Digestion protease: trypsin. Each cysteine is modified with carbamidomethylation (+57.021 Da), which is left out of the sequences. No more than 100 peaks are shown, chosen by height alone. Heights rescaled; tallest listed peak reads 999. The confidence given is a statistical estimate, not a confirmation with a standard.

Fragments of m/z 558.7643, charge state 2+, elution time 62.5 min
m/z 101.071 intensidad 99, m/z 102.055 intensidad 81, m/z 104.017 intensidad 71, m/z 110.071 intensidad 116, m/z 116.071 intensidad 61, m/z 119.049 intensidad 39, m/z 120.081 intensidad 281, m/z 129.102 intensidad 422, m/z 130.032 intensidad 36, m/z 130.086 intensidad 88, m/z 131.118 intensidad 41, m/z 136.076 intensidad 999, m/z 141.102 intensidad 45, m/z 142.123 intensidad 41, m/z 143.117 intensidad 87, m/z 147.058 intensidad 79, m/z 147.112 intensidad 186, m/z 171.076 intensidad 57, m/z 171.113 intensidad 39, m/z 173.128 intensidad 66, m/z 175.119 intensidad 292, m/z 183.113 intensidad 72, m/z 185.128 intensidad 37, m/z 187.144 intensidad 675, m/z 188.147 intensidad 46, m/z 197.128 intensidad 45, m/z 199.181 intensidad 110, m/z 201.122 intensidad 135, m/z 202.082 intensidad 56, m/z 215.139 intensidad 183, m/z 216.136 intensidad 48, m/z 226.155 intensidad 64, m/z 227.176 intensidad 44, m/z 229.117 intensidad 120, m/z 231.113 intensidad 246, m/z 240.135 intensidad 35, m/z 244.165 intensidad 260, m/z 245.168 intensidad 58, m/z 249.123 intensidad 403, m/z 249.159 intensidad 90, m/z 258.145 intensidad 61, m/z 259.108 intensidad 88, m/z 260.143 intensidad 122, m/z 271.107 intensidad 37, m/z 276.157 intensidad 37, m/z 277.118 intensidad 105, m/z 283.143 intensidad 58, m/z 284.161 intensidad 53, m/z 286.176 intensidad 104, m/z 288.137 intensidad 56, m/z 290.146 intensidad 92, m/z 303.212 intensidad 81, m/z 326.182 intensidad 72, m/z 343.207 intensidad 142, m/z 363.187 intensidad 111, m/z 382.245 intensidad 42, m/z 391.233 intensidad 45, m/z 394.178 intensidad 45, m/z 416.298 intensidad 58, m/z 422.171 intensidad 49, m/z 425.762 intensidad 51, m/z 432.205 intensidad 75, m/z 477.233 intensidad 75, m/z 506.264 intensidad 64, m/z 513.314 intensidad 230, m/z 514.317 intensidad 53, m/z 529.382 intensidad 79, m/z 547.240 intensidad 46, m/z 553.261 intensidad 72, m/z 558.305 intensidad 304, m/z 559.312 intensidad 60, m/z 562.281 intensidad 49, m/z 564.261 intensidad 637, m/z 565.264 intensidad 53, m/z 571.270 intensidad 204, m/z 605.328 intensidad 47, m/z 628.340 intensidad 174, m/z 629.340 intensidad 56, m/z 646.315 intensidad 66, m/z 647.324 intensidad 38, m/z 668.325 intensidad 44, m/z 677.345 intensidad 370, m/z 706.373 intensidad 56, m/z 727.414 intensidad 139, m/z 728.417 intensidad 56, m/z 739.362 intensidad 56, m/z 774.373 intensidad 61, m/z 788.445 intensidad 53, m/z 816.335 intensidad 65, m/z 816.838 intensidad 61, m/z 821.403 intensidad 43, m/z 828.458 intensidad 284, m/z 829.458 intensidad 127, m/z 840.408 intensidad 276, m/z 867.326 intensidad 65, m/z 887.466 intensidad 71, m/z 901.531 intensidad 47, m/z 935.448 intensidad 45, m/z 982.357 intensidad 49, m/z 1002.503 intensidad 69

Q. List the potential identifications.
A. EFYLSNSEK
P(correct): 99%

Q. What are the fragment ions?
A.
147.112,y(1)
276.157,y(2)
363.187,y(3)
477.233,y(4)
564.261,y(5)
677.345,y(6)
840.408,y(7)
277.118,b(2)
553.261,b(4)
129.102,y(1)-H2O
130.086,y(1)-NH3
258.145,y(2)-H2O
547.240,y(5)-NH3
259.108,b(2)-H2O
422.171,b(3)-H2O
102.055,a(1)
249.123,a(2)
120.081,imm F
136.076,imm Y
565.264,y(5) isotope

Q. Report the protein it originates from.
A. Palmitoyltransferase ZDHHC20 (Zdhhc20, Q5Y5T1), residues 83 to 91.

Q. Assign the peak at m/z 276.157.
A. You are looking at y(2) at m/z 276.157, which corresponds to the last 2 residues (EK), charge 1+.